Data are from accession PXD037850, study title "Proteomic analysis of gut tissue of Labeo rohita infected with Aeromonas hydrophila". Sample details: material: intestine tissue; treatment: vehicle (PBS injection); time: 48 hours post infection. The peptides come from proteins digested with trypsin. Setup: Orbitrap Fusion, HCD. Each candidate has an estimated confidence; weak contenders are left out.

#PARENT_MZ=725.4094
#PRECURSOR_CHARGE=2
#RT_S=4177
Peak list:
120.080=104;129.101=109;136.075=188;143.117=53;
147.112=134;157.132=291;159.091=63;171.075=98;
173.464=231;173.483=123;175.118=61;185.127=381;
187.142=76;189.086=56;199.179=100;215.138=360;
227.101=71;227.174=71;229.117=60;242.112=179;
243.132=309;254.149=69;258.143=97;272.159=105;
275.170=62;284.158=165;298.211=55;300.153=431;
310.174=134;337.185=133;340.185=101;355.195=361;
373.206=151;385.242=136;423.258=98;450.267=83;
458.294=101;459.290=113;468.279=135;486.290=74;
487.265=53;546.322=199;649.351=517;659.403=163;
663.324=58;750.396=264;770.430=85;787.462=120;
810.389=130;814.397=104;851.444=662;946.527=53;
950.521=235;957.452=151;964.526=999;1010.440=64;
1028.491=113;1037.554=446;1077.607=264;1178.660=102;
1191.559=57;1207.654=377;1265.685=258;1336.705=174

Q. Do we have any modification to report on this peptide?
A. None.

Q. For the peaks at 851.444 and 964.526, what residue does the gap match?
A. The observed gap, 113.082, agrees with the residue mass of leucine or isoleucine (L/I), 113.084.

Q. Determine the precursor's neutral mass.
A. 1448.804 Da, calculated as (m/z − 1.00728) × 2.

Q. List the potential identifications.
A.
#1 IASTILTTPELYK (0.90)

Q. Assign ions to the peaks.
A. {"y1-H2O": 129.101, "imm. Y": 136.075, "y1": 147.112, "a2": 157.132, "internal-ST-H2O": 171.075, "b2": 185.127, "internal-TI-CO": 187.142, "internal-ST": 189.086, "internal-IL-CO": 199.179, "internal-TI": 215.138, "internal-PE": 227.101, "internal-IL": 227.174, "b3-H2O": 254.149, "b3": 272.159, "y2": 310.174, "internal-PEL": 340.185, "b4-H2O": 355.195, "b4": 373.206, "y3": 423.258, "a5": 458.294, "b5-H2O": 468.279, "b5": 486.290, "y5": 649.351, "y6": 750.396, "y7": 851.444, "y8-H2O": 946.527, "y8": 964.526, "y9": 1077.607, "y10": 1178.660, "y11": 1265.685}
Probably co-isolated: IEGLSYQLSALQK [z=2] - b2 243.132, y2 275.170, b3 300.153, y4 459.290, y5 546.322, y6 659.403, y7 787.462, y8 950.521, y9 1037.554, y11 1207.654, y12 1336.705